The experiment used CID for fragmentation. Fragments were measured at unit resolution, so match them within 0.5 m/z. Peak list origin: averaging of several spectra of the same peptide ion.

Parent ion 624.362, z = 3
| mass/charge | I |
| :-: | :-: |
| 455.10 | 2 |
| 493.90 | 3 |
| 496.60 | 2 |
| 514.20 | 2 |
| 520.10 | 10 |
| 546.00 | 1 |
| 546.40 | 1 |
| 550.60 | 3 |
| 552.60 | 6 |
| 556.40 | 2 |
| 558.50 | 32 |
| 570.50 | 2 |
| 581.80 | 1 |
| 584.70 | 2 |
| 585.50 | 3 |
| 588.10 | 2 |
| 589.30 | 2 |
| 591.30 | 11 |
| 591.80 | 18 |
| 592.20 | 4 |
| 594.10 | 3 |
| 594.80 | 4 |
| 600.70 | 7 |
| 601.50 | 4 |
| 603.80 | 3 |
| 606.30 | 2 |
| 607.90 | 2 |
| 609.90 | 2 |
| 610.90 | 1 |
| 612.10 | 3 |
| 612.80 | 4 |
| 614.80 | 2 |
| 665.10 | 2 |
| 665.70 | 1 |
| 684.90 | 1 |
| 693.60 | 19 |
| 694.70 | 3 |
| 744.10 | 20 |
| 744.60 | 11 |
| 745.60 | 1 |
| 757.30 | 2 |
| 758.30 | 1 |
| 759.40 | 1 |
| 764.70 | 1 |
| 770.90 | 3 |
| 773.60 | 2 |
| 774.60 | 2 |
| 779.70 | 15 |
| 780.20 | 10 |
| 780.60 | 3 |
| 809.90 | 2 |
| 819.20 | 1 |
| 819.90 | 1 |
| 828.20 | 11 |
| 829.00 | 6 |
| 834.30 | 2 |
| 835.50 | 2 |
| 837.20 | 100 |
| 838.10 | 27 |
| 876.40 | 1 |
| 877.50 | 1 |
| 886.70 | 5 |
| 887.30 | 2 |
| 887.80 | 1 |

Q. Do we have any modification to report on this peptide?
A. No modification to report.

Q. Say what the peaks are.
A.
y9^2+: 493.90
y12^2+: 665.10
y13^2+: 693.60
y14^2+: 744.10
y15^2+: 779.70
y15^3+: 520.10
y16^2+: 837.20
y16^3+: 558.50
y17^2+: 886.70
y16-H2O^2+: 828.20
y11-H2O^2+ or y17^3+: 591.80

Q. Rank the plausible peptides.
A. VVDATGKTLGRLATELAR
Probability correct: 99%